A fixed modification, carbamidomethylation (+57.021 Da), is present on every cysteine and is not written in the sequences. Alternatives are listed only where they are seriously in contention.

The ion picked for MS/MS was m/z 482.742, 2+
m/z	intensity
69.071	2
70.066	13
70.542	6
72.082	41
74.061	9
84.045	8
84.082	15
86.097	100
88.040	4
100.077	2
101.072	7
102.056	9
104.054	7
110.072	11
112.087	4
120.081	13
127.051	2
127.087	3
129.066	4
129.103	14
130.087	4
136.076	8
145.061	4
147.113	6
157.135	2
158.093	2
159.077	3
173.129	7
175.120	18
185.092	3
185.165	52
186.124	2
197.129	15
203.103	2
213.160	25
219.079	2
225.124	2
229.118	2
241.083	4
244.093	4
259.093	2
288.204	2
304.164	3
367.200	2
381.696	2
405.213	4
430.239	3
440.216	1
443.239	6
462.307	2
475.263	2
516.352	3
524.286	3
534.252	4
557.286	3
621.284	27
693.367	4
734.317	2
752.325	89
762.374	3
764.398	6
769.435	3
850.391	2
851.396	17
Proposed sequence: IVMSETER
Conf.: very strong
Alternative assignments: none
Modified residues: none
Formula: C39H69N11O15S
Calculated monoisotopic mass: 963.4695 Da
Matched intensity: 67%
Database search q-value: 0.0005
Protein match: Esterase FrsA (frsA, A0A7H8U8R6)
Position in protein: 73-80
Measured neutral mass: 963.469 Da
Peak assignments:
  175.120 y1 +R
  304.164 y2 +E
  405.213 y3 +T
  534.252 y4 +E
  621.284 y5 +S
  752.325 y6 +M
  851.396 y7 +V
  213.160 b2 +IV
  158.093 y1-NH3
  734.317 y6-H2O
  185.165 a2
  219.079 int MS
  72.082 imm(V)
  74.061 imm(T)
  84.045 imm(E-H2O)
  86.097 imm(L/I)
  102.056 imm(E)
  104.054 imm(M)
  112.087 imm(R-NH3)

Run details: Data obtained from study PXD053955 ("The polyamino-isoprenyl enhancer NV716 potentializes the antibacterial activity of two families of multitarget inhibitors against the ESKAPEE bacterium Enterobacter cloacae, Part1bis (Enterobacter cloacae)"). The analysed material came from Enterobacter cloacae. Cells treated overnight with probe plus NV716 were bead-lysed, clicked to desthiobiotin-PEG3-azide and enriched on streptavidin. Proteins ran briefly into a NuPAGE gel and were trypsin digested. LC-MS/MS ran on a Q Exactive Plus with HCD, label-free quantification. The sample: strain: ATCC 23355; material: cell lysate; extract: streptavidin enrichment of click-labelled proteins. Proteins were digested with trypsin. For these measurements the instrument was Q Exactive Plus. Multiply charged fragments may be listed at their singly charged m/z, since the data were charge-deconvoluted.